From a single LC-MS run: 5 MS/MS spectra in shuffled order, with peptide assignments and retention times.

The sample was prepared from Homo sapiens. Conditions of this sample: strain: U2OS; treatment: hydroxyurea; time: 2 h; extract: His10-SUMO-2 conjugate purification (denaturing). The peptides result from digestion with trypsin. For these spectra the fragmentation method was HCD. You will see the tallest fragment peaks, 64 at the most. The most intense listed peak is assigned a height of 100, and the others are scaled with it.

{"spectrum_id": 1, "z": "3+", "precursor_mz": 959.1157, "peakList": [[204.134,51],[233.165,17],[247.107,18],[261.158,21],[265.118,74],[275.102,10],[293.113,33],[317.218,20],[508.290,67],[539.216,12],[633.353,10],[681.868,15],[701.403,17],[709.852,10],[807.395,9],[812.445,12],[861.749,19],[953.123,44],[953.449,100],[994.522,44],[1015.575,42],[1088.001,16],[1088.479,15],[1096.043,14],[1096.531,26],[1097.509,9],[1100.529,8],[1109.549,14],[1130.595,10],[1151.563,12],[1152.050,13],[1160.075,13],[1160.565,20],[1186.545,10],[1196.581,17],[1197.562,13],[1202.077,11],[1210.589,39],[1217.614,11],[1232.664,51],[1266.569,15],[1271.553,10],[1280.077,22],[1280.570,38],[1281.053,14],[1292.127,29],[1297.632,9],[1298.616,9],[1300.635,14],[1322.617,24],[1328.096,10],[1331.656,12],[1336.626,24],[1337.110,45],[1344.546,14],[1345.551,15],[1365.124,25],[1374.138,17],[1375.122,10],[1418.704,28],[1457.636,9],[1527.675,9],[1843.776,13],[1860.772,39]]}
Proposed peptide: EYYTQNMEREISNSDGTRPVGMLGK, very high
Annotated peaks:
204.134,y_2
317.218,y_3
701.403,y_7
1015.575,y_10
508.290,y_10^2+
1130.595,y_11
1217.614,y_12
1331.656,y_13
1418.704,y_14
709.852,y_14^2+
1096.043,y_20^2+
1160.075,y_21^2+
1210.589,y_22^2+
807.395,y_22^3+
1292.127,y_23^2+
861.749,y_23^3+
293.113,b_2
1344.546,b_10
1457.636,b_11
1860.772,b_15
1280.077,b_22^2+
1336.626,b_23^2+
1365.124,b_24^2+
1151.563,y_21-NH3^2+
1202.077,y_22-NH3^2+
275.102,b_2-H2O
539.216,b_4-H2O
1843.776,b_15-NH3
1271.553,b_22-NH3^2+
1328.096,b_23-NH3^2+
265.118,a_2
953.123,precursor-H2O^3+
953.449,precursor-NH3^3+
1280.570,b_22^2+ iso1
1345.551,b_10 iso1
RT (min): 55.8

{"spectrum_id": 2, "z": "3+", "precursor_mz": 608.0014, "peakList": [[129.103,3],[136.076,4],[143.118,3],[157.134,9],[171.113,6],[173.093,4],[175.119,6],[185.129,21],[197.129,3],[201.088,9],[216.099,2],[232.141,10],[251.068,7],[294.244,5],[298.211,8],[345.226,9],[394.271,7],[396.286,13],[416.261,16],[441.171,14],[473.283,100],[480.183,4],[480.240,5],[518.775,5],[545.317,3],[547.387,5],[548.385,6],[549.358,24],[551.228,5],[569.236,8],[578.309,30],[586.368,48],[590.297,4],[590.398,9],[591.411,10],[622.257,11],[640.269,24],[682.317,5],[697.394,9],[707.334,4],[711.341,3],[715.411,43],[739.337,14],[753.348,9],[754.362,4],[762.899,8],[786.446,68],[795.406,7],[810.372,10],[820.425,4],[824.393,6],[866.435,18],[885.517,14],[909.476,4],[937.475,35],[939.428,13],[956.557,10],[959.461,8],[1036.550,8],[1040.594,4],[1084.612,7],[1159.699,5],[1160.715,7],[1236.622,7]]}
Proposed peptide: LALPGGGGDGAAVAEIGALGR, very high
Annotated peaks:
175.119,y_1
232.141,y_2
345.226,y_3
416.261,y_4
473.283,y_5
586.368,y_6
715.411,y_7
786.446,y_8
885.517,y_9
956.557,y_10
1084.612,y_12
762.899,y_18^2+
185.129,b_2
298.211,b_3
795.406,b_10
866.435,b_11
937.475,b_12
1036.550,b_13
1236.622,b_15
697.394,y_7-H2O
157.134,a_2
909.476,a_12
143.118,int AV-CO
171.113,int AV
173.093,int AE-CO
201.088,int AE
441.171,int PGGGGD
RT (min): 68.6

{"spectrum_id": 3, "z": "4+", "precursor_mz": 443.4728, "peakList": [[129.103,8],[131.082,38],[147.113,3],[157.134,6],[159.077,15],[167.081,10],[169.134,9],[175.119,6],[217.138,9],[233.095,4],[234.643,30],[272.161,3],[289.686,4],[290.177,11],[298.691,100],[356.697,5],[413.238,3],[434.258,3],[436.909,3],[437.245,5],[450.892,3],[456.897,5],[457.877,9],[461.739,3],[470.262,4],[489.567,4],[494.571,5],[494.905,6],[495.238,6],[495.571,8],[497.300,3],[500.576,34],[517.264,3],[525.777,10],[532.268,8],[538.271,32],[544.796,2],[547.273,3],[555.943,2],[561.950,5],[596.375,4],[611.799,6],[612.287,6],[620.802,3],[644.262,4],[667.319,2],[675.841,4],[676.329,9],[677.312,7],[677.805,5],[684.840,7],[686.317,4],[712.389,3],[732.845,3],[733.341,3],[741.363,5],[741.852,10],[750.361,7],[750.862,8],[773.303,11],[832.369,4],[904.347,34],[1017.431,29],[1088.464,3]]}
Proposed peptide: SAIMEENERDHRRK, very high
Annotated peaks:
147.113,y_1
596.375,y_4
298.691,y_4^2+
434.258,y_6^2+
684.840,y_10^2+
456.897,y_10^3+
750.361,y_11^2+
500.576,y_11^3+
538.271,y_12^3+
561.950,y_13^3+
159.077,b_2
272.161,b_3
129.103,y_1-H2O
290.177,y_4-NH3^2+
675.841,y_10-H2O^2+
676.329,y_10-NH3^2+
741.363,y_11-H2O^2+
741.852,y_11-NH3^2+
131.082,a_2
750.862,y_11^2+ iso1
RT (min): 10.1

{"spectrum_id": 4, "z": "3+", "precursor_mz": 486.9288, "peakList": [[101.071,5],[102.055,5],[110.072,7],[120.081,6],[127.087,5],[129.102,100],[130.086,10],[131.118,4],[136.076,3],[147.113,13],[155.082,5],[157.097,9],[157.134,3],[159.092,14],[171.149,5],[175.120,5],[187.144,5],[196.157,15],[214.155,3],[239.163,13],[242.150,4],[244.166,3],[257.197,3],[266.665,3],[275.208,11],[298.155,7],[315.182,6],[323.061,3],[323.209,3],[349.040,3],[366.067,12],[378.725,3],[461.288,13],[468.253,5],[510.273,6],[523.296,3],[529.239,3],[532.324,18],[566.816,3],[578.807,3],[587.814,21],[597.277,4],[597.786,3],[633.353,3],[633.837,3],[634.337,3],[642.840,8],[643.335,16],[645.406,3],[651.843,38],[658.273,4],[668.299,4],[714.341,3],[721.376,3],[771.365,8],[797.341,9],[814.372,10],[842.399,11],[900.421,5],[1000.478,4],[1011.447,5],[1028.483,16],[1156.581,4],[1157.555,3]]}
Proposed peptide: [+43.0058]-IQERDELAWKK, very high
Annotated peaks:
147.113,y_1
275.208,y_2
461.288,y_3
532.324,y_4
266.665,y_4^2+
645.406,y_5
323.209,y_5^2+
523.296,y_8^2+
587.814,y_9^2+
651.843,y_10^2+
157.097,b_1
814.372,b_6
130.086,y_1-NH3
257.197,y_2-H2O
378.725,y_6-H2O^2+
578.807,y_9-H2O^2+
642.840,y_10-H2O^2+
643.335,y_10-NH3^2+
668.299,b_5-NH3
797.341,b_6-NH3
129.102,a_1
315.182,int WK
529.239,int QERD
101.071,Q immonium
102.055,E immonium
159.092,W immonium
RT (min): 43.1

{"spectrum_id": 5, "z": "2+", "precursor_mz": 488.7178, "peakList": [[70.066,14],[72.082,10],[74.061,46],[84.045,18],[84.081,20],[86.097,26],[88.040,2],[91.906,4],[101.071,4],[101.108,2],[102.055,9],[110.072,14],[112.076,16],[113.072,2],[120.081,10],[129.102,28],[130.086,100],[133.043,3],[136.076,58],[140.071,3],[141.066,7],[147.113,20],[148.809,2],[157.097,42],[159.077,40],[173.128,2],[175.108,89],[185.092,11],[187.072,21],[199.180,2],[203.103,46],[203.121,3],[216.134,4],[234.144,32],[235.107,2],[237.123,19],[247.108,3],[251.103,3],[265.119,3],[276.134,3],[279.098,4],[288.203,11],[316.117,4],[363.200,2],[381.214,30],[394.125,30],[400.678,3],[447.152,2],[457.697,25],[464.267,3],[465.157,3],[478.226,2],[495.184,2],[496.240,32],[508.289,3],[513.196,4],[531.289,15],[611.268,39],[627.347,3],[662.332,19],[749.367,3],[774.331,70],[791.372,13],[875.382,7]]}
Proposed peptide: TTYDDFSK, very high
Annotated peaks:
147.113,y_1
234.144,y_2
381.214,y_3
496.240,y_4
611.268,y_5
774.331,y_6
875.382,y_7
203.103,b_2
129.102,y_1-H2O
130.086,y_1-NH3
216.134,y_2-H2O
363.200,y_3-H2O
478.226,y_4-H2O
185.092,b_2-H2O
74.061,a_1
175.108,a_2
235.107,int FS
237.123,int TY-CO
247.108,int TY-H2O
251.103,int YD-CO
265.119,int TY
279.098,int YD
394.125,int YDD
84.081,K-NH3 immonium
88.040,D immonium
101.108,K immonium
120.081,F immonium
136.076,Y immonium
RT (min): 30.8